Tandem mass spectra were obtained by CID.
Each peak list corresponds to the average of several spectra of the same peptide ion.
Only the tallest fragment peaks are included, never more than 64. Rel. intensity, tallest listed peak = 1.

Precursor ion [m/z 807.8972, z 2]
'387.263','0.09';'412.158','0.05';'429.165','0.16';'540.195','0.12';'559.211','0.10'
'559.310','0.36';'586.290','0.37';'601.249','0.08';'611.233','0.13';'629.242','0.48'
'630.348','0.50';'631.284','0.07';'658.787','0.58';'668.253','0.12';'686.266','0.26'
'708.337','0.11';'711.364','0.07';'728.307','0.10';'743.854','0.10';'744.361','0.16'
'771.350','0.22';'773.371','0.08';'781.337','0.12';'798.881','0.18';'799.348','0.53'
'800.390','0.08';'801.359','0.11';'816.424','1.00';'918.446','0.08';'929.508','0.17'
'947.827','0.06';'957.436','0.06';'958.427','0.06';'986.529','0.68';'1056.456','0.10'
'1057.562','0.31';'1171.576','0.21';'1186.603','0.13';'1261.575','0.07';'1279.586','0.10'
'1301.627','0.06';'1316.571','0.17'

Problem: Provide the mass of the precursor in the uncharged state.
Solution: 1613.780 Da. Working: subtract the proton mass 1.00728 from the m/z, then multiply by 2.

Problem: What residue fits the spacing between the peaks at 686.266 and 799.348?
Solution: Gap: 113.082 | Match: leucine or isoleucine (L/I) | Residue mass: 113.084

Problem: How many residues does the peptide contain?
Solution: 17 amino acid residues.

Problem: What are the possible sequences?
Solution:
- AGAGGDEAGIWAGDLVR - near certain, 99%

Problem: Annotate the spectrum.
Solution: 816.424 is y7+, 986.529 is y9+, 799.348 is b10+, 630.348 is y6+, 629.242 is b8+, 559.310 is y5+, 1057.562 is y10+, 686.266 is b9+, 771.350 is a10+, 798.881 is precursor-H2O++, 929.508 is y8+, 429.165 is b6+, 744.361 is y15++ isotope, 1186.603 is y11+, 611.233 is b8-H2O+, 540.195 is b7-H2O+, 668.253 is b9-H2O+, 781.337 is b10-H2O+, 708.337 is y14++, 1056.456 is b12+, 743.854 is y15++, 387.263 is y3+, 601.249 is a8+, 1301.627 is y12+